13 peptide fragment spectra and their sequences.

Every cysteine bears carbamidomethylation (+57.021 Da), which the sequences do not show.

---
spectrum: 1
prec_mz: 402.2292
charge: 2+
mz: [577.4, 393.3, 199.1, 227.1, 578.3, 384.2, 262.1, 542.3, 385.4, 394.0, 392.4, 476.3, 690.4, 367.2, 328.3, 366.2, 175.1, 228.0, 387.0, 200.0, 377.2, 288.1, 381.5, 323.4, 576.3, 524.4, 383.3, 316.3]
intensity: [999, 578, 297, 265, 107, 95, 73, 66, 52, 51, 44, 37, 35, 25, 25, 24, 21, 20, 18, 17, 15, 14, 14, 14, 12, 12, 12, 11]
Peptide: IITVDDK
Assignment confidence: very high
Labelled peaks:
199.1,a2
227.1,b2
262.1,y2
328.3,b3
377.2,y3
393.3,precursor-18^2+
476.3,y4
542.3,b5
577.4,y5
578.3,y5 isotope
690.4,y6

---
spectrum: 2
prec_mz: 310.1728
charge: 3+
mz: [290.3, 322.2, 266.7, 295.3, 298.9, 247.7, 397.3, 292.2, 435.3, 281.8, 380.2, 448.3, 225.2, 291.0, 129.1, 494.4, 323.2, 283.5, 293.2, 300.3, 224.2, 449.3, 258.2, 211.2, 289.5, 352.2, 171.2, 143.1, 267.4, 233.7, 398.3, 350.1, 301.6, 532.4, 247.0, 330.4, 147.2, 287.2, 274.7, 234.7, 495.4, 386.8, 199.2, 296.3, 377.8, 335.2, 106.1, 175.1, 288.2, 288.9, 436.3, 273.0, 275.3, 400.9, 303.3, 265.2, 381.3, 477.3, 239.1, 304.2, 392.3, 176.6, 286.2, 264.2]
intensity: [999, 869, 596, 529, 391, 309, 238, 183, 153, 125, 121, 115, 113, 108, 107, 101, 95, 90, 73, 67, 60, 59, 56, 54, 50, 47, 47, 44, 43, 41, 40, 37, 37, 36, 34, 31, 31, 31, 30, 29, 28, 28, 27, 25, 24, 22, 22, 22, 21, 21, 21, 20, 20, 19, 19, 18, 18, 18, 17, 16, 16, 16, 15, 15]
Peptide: KGPNPLM[+15.9949]R
Assignment confidence: very high
Labelled peaks:
175.1,y1
199.2,b4^2+
247.7,b5^2+
266.7,y4^2+
295.3,b6-18^2+
322.2,y2
377.8,b7^2+
380.2,b4-17
381.3,b4-17 isotope
397.3,b4
398.3,b4 isotope
435.3,y3
436.3,y3 isotope
494.4,b5
495.4,b5 isotope
532.4,y4

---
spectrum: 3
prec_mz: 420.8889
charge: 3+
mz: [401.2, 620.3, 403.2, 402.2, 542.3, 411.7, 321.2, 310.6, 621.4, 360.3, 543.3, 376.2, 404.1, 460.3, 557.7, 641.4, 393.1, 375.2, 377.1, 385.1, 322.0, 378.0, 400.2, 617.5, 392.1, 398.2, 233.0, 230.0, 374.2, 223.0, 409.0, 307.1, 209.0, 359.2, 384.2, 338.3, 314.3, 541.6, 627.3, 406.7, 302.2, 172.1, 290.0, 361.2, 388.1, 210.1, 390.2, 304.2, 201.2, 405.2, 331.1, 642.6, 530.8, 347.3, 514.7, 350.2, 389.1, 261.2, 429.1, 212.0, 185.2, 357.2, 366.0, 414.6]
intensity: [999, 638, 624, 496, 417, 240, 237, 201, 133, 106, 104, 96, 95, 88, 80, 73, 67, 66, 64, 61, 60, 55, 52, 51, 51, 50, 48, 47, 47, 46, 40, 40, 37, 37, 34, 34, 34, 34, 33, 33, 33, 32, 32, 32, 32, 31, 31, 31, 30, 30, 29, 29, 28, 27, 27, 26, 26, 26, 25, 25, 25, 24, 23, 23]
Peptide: AEIDLVCELAK
Assignment confidence: very high
Labelled peaks:
310.6,y5^2+
321.2,b6^2+
360.3,y6^2+
401.2,b7^2+
429.1,b4
460.3,y4
542.3,b5
543.3,b5 isotope
620.3,y5
621.4,y5 isotope
641.4,b6
642.6,b6 isotope

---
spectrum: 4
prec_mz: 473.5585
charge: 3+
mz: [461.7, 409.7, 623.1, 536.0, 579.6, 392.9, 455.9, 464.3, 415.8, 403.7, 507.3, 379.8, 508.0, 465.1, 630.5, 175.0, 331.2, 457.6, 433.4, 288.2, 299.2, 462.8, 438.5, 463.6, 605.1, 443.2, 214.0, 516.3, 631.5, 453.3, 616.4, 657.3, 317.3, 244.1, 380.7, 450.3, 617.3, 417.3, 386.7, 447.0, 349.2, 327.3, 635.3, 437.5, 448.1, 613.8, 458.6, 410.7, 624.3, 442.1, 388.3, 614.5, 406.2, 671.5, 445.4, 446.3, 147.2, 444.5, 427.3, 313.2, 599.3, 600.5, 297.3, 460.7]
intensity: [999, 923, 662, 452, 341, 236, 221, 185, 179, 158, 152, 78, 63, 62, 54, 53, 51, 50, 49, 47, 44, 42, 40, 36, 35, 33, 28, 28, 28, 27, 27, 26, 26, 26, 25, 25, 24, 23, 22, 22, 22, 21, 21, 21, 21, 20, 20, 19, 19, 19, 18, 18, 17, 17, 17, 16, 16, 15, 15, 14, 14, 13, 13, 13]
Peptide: SSSSGGGDPEGLRGR
Assignment confidence: very high
Labelled peaks:
244.1,b3-18
349.2,b4
392.9,y7^2+
415.8,y13^3+
450.3,y8^2+
507.3,y10^2+ or b12-18^2+
536.0,y11^2+
579.6,y12^2+
623.1,y13^2+ or b14^2+

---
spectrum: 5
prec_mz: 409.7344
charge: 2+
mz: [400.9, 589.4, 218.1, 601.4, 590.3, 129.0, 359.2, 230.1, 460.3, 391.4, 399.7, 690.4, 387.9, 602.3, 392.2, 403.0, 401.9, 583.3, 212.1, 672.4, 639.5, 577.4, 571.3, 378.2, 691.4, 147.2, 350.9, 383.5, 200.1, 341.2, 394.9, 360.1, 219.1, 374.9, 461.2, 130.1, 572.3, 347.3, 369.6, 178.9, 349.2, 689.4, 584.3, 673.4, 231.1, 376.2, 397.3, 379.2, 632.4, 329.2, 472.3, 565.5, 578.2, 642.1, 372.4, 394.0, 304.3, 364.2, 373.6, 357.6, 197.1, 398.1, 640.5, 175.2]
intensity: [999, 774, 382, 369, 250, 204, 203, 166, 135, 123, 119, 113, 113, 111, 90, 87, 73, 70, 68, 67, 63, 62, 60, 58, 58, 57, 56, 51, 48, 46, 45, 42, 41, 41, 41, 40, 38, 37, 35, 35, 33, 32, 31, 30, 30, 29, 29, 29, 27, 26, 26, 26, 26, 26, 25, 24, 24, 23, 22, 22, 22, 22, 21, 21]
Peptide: TKEIEAK
Assignment confidence: very high
Labelled peaks:
147.2,y1
218.1,y2
230.1,b2
329.2,y3-18
341.2,b3-18
347.3,y3
359.2,b3
360.1,b3 isotope
400.9,precursor-18^2+
460.3,y4
461.2,y4 isotope
472.3,b4
571.3,y5-18
583.3,b5-18
589.4,y5
590.3,y5 isotope
601.4,b5
602.3,b5 isotope
672.4,b6
673.4,b6 isotope

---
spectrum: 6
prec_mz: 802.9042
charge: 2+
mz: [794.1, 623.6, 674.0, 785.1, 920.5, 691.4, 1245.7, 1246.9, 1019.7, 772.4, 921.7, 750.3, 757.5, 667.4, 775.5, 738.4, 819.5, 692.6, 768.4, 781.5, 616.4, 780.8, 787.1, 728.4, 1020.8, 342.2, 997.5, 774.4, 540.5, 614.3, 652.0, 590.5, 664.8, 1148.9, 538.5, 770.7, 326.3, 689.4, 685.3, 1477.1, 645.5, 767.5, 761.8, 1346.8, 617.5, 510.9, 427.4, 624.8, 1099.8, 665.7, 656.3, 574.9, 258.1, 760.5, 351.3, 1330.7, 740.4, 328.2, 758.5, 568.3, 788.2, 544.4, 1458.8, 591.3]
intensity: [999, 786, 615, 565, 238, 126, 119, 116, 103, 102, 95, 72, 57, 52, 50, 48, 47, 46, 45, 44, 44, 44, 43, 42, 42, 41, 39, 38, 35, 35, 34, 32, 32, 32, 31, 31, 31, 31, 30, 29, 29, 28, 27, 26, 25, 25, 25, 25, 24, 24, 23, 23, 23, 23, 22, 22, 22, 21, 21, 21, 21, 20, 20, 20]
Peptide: EETPEVTKTSQVEK
Assignment confidence: very high
Labelled peaks:
258.1,y2-18
342.2,b3-18
568.3,b5-18
574.9,y10^2+
623.6,y11^2+
667.4,b6-18
674.0,y12^2+
685.3,b6
691.4,y6
738.4,y13^2+
768.4,b7-18
794.1,precursor-18^2+
819.5,y7
920.5,y8
921.7,y8 isotope
997.5,b9-18
1019.7,y9
1020.8,y9 isotope
1245.7,y11
1346.8,y12

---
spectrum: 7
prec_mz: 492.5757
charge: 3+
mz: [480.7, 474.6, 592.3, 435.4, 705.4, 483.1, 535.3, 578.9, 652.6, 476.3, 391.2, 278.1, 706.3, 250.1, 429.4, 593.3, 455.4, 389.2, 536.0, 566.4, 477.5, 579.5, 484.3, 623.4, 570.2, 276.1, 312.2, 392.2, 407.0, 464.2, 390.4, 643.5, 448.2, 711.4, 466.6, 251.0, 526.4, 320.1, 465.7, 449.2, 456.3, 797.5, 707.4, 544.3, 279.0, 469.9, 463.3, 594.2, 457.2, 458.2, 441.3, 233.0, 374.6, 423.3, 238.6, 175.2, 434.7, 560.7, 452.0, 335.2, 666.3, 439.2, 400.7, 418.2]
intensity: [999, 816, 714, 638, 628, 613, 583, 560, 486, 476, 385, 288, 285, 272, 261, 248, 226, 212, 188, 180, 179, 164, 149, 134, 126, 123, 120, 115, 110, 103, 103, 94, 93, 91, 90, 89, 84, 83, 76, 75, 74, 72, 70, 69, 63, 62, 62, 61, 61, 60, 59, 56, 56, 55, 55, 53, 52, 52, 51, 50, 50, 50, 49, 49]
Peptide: GDFSSGKSSFSITR
Assignment confidence: very high
Labelled peaks:
175.2,y1
276.1,y2
312.2,y5^2+
320.1,b3
389.2,y3
407.0,b4
435.4,y12^3+
463.3,y8^2+
476.3,y4
526.4,y10-18^2+
535.3,y10^2+
544.3,b11^2+
578.9,y11^2+
623.4,y5
652.6,y12^2+
797.5,y7

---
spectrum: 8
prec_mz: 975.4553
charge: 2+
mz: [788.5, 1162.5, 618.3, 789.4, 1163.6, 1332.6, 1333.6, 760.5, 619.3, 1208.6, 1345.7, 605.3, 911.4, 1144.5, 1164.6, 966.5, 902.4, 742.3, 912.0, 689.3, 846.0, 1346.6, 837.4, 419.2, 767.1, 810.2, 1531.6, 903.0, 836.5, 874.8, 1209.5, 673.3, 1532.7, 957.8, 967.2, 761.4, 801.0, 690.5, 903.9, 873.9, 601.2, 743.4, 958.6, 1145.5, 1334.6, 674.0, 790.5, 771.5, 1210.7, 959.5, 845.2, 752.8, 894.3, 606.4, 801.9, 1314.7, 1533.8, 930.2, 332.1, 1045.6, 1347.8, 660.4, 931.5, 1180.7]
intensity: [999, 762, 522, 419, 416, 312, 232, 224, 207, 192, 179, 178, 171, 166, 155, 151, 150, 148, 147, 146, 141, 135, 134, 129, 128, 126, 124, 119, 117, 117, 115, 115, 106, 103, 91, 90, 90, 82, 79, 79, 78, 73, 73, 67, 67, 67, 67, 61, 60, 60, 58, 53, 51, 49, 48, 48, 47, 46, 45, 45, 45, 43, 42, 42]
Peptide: RAGAFDAVPCYHWSAGGK
Assignment confidence: very high
Labelled peaks:
419.2,y5
601.2,b6-17
605.3,y6
606.4,y6 isotope
618.3,b6
619.3,b6 isotope
673.3,b12^2+
689.3,b7
690.5,b7 isotope
742.3,y7
743.4,y7 isotope
760.5,a8
771.5,b8-17
788.5,b8
789.4,b8 isotope
810.2,b14^2+
873.9,b16^2+
902.4,b17^2+
966.5,precursor-18^2+
1045.6,b10
1144.5,y10-18
1162.5,y10
1163.6,y10 isotope
1208.6,b11
1209.5,b11 isotope
1314.7,y12-18
1332.6,y12
1333.6,y12 isotope
1345.7,b12
1346.6,b12 isotope
1531.6,b13
1532.7,b13 isotope

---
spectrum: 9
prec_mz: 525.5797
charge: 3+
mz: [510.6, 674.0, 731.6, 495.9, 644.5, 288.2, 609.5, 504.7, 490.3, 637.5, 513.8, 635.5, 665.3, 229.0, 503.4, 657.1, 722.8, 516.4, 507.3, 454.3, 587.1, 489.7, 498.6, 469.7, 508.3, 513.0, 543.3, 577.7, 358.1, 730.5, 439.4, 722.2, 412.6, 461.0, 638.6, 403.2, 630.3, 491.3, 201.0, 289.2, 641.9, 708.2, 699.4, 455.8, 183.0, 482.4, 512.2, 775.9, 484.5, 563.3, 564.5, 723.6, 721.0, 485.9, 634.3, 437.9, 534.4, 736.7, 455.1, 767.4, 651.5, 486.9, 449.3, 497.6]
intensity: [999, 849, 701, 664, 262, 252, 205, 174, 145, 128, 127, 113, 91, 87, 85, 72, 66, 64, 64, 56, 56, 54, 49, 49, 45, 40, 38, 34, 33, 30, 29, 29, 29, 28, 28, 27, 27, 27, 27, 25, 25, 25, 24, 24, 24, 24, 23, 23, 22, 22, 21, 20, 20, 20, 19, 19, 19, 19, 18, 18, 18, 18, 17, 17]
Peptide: IDEYM[+15.9949]RNFSDLR
Assignment confidence: very high
Labelled peaks:
229.0,b2
288.2,y2
358.1,b3
403.2,y3
454.3,y7^2+
490.3,y4
491.3,y4 isotope
543.3,b8^2+
609.5,y9^2+
635.5,b10-18^2+
637.5,y5
638.6,y5 isotope
644.5,b10^2+
674.0,y10^2+
731.6,y11^2+

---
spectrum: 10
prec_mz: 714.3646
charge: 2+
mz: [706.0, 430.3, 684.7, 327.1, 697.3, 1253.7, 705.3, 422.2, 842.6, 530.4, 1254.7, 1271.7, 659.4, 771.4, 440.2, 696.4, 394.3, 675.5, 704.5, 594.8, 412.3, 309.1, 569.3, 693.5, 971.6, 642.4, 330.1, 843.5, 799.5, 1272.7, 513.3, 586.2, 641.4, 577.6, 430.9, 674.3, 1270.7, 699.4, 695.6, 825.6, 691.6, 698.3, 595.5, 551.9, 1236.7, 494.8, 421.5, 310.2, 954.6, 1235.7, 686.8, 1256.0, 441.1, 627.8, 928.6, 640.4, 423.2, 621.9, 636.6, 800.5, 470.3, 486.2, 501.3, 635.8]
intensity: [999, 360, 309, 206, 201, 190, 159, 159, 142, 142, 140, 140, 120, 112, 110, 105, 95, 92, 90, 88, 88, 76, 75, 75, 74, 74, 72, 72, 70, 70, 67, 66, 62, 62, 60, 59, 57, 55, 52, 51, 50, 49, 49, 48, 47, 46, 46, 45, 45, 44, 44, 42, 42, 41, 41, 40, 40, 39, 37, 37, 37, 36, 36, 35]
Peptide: [-17.0265]-QQSLEAEEAKRR
Assignment confidence: very high
Labelled peaks:
309.1,b3-18
327.1,b3
412.3,a4
422.2,b4-18
430.3,y7^2+
440.2,b4
441.1,b4 isotope
494.8,y8^2+
513.3,y4-17
530.4,y4
569.3,b5
594.8,y10^2+
640.4,b6
641.4,y5-18
642.4,y5-17
659.4,y5
705.3,precursor-18^2+
771.4,y6-17
971.6,y8-17
1235.7,b11-18
1236.7,b11-17
1253.7,b11
1254.7,b11 isotope

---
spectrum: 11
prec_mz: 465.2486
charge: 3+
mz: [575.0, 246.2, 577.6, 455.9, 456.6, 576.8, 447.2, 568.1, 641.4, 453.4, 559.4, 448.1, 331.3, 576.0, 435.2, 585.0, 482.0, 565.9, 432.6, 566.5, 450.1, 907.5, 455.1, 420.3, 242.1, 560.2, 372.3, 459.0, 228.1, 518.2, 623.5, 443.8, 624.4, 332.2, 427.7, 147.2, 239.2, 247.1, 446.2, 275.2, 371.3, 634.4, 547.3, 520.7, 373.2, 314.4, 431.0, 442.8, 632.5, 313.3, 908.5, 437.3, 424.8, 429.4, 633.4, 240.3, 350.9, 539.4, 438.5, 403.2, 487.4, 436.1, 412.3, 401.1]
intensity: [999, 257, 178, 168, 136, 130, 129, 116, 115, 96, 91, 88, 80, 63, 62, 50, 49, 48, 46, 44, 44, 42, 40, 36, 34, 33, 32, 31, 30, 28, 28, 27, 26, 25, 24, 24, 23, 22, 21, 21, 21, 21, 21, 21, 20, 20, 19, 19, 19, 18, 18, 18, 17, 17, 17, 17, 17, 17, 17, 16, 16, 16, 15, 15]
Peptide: LKEKGGFSDADVK
Assignment confidence: very high
Labelled peaks:
147.2,y1
228.1,y2-18
242.1,b2
246.2,y2
371.3,b3
482.0,b9^2+
547.3,y5
568.1,y11-18^2+ or y11-17^2+
575.0,b11^2+
576.8,y11^2+
634.4,y6

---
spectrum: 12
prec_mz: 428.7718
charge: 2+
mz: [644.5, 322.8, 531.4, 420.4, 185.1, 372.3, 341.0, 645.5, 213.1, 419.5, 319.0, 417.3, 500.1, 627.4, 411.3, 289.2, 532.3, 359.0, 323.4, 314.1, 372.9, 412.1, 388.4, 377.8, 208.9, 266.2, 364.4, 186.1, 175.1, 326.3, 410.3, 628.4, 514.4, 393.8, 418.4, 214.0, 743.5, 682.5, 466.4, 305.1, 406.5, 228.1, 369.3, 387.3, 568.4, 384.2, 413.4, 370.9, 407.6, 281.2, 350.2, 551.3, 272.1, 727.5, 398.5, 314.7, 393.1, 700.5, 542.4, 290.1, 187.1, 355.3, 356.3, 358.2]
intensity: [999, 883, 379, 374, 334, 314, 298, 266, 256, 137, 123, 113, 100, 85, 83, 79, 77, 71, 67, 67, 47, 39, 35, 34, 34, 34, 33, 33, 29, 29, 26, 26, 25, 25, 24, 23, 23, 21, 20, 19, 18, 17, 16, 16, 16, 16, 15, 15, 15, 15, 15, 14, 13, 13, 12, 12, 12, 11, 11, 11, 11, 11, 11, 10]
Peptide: LVLNKNR
Assignment confidence: very high
Labelled peaks:
175.1,y1
185.1,a2
213.1,b2
266.2,y4^2+
289.2,y2
322.8,y5^2+
326.3,b3
372.3,y6^2+
417.3,y3
418.4,y3 isotope
514.4,y4-17
531.4,y4
532.3,y4 isotope
627.4,y5-17
628.4,y5-17 isotope
644.5,y5
645.5,y5 isotope
682.5,b6
743.5,y6

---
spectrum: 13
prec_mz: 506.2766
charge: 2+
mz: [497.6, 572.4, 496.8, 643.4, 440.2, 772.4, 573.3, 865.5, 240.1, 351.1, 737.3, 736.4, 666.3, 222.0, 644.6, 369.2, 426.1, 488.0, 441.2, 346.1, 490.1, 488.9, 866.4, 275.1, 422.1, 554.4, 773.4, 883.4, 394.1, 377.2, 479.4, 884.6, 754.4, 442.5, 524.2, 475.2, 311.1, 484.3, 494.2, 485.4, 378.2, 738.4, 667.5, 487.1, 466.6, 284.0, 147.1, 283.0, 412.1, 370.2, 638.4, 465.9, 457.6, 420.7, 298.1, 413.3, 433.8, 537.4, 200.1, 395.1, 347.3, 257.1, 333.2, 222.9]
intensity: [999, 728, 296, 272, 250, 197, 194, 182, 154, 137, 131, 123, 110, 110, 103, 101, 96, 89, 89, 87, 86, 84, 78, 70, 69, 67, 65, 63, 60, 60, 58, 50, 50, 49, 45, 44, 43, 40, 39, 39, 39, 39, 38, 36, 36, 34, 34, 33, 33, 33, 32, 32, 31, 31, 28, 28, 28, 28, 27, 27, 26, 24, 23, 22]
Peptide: [-17.0265]-QKEAPEAKK
Assignment confidence: very high
Labelled peaks:
147.1,y1
222.0,b2-18
240.1,b2
275.1,y2
346.1,y3
351.1,b3-18
369.2,b3
370.2,b3 isotope
422.1,b4-18
440.2,b4
441.2,b4 isotope
475.2,y4
497.6,precursor-18^2+
554.4,y5-18
572.4,y5
573.3,y5 isotope
643.4,y6
644.6,y6 isotope
666.3,b6
737.3,b7
738.4,b7 isotope
754.4,y7-18
772.4,y7
773.4,y7 isotope
865.5,b8
866.4,b8 isotope
883.4,y8-17

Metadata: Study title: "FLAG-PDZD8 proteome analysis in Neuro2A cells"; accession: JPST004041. Biological source: Mus musculus. Anti-FLAG immunopurification from whole cell extracts, SDS-PAGE with silver staining, shotgun LC-MS/MS on an LTQ Orbitrap. The digesting enzyme was trypsin. Instrument used: LTQ Orbitrap. Fragments were measured at unit resolution, so match them within 0.5 m/z.